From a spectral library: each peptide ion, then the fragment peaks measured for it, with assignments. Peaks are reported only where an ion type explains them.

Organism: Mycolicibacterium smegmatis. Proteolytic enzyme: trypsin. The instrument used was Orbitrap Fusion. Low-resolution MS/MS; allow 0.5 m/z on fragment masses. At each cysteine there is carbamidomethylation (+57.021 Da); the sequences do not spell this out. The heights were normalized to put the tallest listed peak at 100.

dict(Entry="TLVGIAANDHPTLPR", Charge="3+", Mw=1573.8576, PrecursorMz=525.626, mz_values=np.array([175.17, 187.14, 215.20, 385.22, 583.37, 631.37, 720.25]), intensity_values=np.array([48, 100, 23, 8, 39, 10, 19]), label=["y1+", "a2+", "b2+", "y3+", "y5+", "y12++", "y6+"])
How sure: 99%

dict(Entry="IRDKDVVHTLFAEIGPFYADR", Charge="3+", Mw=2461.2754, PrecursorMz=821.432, mz_values=np.array([136.04, 175.19, 272.19, 385.03, 442.25, 482.20, 533.00, 589.64, 628.35, 663.25, 698.38, 727.33, 762.77, 768.36, 815.73, 825.42, 826.42, 938.68, 1067.63, 1138.56, 1139.54, 1285.56, 1286.66]), intensity_values=np.array([28, 30, 23, 32, 22, 39, 55, 74, 31, 58, 47, 33, 20, 62, 34, 97, 100, 67, 29, 63, 41, 40, 28]), label=["imm(Y)", "y1+", "y2-H2O+", "b3+ or y6++", "b11+++", "b8++", "b9++", "b10++", "b5+", "b11++", "b12++", "b6+", "b13++", "y6+", "precursor-H2O+++", "y7+", "b7+", "y8+", "y9+", "y10+", "y10+ isotope", "y11+", "y11+ isotope"])
How sure: 99%